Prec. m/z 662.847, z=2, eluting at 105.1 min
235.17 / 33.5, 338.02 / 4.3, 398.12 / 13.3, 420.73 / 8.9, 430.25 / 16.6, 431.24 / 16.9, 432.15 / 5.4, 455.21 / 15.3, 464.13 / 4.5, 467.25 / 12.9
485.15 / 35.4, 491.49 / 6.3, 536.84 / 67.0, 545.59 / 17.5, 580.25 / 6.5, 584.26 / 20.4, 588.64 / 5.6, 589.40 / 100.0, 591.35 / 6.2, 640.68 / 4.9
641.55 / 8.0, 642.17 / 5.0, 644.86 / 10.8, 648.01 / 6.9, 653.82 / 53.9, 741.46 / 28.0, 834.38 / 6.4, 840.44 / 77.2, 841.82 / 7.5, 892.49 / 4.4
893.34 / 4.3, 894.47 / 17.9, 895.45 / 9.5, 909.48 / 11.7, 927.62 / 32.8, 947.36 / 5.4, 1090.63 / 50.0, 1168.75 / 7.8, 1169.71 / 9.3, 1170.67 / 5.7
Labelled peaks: 235.17 [y2 +SE] | 398.12 [y3 +Y] | 485.15 [y4 +S] | 584.26 [y5 +V] | 430.25 [b2 +(tmt)-IS] | 545.59 [b3 +D] | 642.17 [b4 +P] | 741.46 [b5 +V] | 840.44 [b6 +V] | 927.62 [b7 +S] | 1090.63 [b8 +Y] | 467.25 [y4-H2O] | 909.48 [b7-H2O] | 653.82 [parent-H2O++]
Peptide call: (tmt)-ISDPVVSYSE
Estimated probability: 99%
PTMs: a TMT 6/10/11-plex tag on the N-terminus
Elemental formula: C56[13C]4H94N11[15N]O21
Calculated monoisotopic mass: 1323.6761 Da
Explained intensity: 53%
Specificity: one end was not made by the enzyme

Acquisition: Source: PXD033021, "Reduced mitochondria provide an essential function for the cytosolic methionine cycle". Sample species: Paratrimastix pyriformis. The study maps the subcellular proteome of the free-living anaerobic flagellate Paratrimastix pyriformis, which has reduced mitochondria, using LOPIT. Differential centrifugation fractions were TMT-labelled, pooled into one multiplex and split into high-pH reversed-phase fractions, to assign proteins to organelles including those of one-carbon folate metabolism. Sample conditions: material: cells; tmt channels: differential centrifugation subcellular fractions (LOPIT). The digestion used trypsin. Acquisition details: instrument Orbitrap Fusion, fragmentation CID. MS2 resolution: low (0.5 m/z tolerance).